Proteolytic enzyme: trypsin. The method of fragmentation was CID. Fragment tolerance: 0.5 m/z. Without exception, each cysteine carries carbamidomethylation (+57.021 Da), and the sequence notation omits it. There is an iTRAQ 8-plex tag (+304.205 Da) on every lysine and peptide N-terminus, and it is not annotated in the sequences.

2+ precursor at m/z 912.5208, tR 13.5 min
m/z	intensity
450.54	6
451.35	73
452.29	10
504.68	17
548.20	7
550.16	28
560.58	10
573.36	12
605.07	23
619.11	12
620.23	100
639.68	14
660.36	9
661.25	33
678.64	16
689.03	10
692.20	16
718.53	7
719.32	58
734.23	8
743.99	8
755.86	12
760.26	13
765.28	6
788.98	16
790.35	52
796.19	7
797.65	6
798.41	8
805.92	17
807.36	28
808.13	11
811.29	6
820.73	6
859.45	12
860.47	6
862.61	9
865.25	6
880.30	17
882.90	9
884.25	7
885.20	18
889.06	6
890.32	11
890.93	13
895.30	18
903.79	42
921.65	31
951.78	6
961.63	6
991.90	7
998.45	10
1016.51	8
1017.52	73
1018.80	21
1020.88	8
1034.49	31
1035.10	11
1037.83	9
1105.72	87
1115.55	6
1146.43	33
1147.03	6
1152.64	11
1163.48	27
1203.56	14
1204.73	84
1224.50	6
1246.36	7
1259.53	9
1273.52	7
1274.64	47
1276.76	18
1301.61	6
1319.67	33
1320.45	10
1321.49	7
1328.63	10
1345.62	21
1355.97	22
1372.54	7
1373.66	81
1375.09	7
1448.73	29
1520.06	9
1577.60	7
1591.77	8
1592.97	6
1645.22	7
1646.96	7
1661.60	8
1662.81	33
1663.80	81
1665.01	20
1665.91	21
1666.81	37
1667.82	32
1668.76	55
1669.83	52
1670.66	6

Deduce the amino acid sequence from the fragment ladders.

The neutral mass is 1823.027 Da for the 2+ precursor at m/z 912.5208.

Reading the y ions from the C-terminus, with water plus a proton (19.018) as the start:
y1 451.35: +432.33 = K(+304.21)
y2 550.16: +98.81 = V
y4 807.36: +257.20 = a gap (could be A + W, or C(+57.02) + P, or E + Q, or R + T, in either order)
y5 921.65: +114.29 = N
y6 1034.49: +112.84 = L/I
y7 1105.72: +71.23 = A
y8 1204.73: +99.01 = V
y9 1319.67: +114.94 = D
y10 1448.73: +129.06 = E
Last y ion to whole peptide (MH+): 375.30 = A with the terminal +304.21

b ladder, starting at 1.007 for a proton, read from the N-terminus:
b(n) 620.23: +619.22 = a gap (could be E + W, after taking off the terminal +304.21, in either order)
b(n) 719.32: +99.09 = V
b(n) 790.35: +71.03 = A
b(n) 1017.52: +227.17 = a gap (could be A + R, or L/I + N, or Q + V, in either order)
b(n) 1146.43: +128.91 = E
b(n) 1274.64: +128.21 = Q
b(n) 1373.66: +99.02 = V
Spacing between the final b ion and MH+ minus water: 432.36 = K(+304.21)

matched_peptide = AEDVALNEQVK; calculated_mass = 1823.025 Da. Caveat: nothing in these steps tells L from I.

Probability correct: 0.99
Labelled peaks:
y1+: 451.35
y1+ isotope: 452.29
y2+: 550.16
b3+: 620.23
y3-H2O+ or y9++: 660.36
b4+: 719.32
b5+: 790.35
y4+: 807.36
precursor-H2O++: 903.79
y5+: 921.65
y6-H2O+: 1016.51
b7+: 1017.52
y6+: 1034.49
y7+: 1105.72
b8+: 1146.43
y8+: 1204.73
b9+: 1274.64
y9-H2O+: 1301.61
y9+: 1319.67
b10+: 1373.66
y10+: 1448.73